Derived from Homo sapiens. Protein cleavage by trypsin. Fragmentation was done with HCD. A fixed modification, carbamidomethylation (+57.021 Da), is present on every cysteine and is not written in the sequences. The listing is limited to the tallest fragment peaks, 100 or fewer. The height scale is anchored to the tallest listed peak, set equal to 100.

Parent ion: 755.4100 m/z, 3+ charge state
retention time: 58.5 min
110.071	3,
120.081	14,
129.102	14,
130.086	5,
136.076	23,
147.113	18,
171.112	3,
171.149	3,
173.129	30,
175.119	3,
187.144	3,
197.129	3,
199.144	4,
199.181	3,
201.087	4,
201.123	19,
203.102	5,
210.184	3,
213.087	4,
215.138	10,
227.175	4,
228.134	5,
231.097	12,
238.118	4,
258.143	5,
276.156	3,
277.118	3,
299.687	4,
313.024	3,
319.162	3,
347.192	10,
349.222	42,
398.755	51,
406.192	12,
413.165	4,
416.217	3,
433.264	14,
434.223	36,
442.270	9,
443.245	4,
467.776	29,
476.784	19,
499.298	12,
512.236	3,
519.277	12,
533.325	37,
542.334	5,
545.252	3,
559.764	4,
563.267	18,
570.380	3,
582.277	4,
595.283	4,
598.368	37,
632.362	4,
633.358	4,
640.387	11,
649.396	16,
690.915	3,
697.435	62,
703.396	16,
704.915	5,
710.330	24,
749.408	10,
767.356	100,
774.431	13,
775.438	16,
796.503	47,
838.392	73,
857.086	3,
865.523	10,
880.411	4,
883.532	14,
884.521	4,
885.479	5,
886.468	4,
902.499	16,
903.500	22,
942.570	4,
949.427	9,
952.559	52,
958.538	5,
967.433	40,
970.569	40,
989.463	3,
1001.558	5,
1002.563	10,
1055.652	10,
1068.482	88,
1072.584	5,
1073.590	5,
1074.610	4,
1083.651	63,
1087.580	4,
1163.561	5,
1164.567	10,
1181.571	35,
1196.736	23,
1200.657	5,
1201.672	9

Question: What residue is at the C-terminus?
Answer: That is lysine (K).

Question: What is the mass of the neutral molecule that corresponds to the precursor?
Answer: 2263.208 Da, which is the difference m/z − 1.00728 multiplied by 3.

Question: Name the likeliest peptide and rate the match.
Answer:
1. RTLQVVVSSLLTEAGFESAEK (99%)

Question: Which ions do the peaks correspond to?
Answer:
y1 147.113
y2 276.156
y3 347.192
y4 434.223
y5 563.267
y6 710.330
y7 767.356
y8 838.392
y9 967.433
y10 1068.482
y11 1181.571
b4 499.298
b5 598.368
b5(2+) 299.687
b6 697.435
b6(2+) 349.222
b7 796.503
b7(2+) 398.755
b8 883.532
b8(2+) 442.270
b9 970.569
b10 1083.651
b10(2+) 542.334
b11 1196.736
b12(2+) 649.396
y1-H2O 129.102
y1-NH3 130.086
y2-H2O 258.143
y4-H2O 416.217
y5-H2O 545.252
y9-H2O 949.427
y11-H2O 1163.561
y11-H2O(2+) 582.277
b8-H2O 865.523
b8-H2O(2+) 433.264
b9-H2O 952.559
b9-H2O(2+) 476.784
b10-H2O(2+) 533.325
b12-H2O(2+) 640.387
b13-H2O(2+) 704.915
a9 942.570
a10 1055.652
parent-H2O(3+) 749.408
int VV-CO 171.149
int SL-CO 173.129
int TL-CO 187.144
int TL-H2O 197.129
int VV 199.144
int LL-CO 199.181
int EA 201.087
int SL 201.123
int TE-CO 203.102
int TE-H2O 213.087
int TL 215.138
int LL 227.175
int QV 228.134
int TE 231.097
int FE 277.118
imm(F) 120.081